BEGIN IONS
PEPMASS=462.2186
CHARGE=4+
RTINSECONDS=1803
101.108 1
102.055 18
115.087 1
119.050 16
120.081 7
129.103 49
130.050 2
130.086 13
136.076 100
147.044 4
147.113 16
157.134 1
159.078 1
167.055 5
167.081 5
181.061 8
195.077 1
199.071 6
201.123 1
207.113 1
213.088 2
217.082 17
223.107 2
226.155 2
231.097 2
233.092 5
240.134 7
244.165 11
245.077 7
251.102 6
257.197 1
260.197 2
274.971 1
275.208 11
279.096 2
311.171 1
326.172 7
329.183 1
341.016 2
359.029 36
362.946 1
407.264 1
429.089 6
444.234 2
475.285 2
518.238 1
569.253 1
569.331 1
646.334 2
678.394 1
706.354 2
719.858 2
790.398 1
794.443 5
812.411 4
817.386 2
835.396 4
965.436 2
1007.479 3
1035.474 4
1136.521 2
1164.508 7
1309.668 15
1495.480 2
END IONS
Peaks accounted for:
- 136.076: imm(Y)
- 129.103: y1-H2O
- 102.055: imm(E)
- 147.113: y1
- 1309.668: y11
- 130.086: y1-NH3
- 275.208: y2
- 251.102: a2
- 475.285: y4
- 646.334: y11-H2O++
- 719.858: y12++
- 279.096: b2
- 101.108: imm(K)
- 257.197: y2-H2O
- 311.171: internal AEK-H2O
- 790.398: y7
- 329.183: internal AEK
Candidates, best first:
- YDEESYRLGEEAEKK - 99%
PTMs: none
Calculated mass: 1844.8428 Da
Mass error: +1.3 ppm
Intensity explained: 53%
Backbone bonds with an ion: 7 of 14
Neutral mass: 1844.845 Da
Order not shown by the fragments: Y1-D2, S5-L8, G9-E11, A12-E13

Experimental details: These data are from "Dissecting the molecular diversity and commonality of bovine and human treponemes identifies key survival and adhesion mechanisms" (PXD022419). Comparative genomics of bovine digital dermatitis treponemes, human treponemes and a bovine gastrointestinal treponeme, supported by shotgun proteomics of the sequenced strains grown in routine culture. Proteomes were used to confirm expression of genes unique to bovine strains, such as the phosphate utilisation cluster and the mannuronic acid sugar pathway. Recorded for this sample: material: cell pellet. Proteins were cut into peptides with trypsin. Instrument: Q Exactive.